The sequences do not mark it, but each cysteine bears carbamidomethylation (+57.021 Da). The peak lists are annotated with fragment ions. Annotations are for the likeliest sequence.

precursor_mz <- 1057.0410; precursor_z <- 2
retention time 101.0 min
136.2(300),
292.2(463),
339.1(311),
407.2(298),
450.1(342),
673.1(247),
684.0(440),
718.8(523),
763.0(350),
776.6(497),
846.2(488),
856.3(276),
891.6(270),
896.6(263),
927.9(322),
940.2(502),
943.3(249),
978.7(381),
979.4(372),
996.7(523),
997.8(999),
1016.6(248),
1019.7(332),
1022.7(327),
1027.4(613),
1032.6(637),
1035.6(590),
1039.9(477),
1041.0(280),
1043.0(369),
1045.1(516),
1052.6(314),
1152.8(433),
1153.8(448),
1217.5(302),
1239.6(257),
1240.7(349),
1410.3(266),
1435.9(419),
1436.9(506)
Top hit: none found

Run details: The biological material was derived from Methylorubrum extorquens PA1. Experimental condition: strain: PA1; material: bacterial cells; setting: in planta (Arabidopsis thaliana phyllosphere). Proteins were proteolysed with trypsin. Measured on Orbitrap Fusion (HCD). Fragment masses are of low resolution, good to about 0.5 m/z.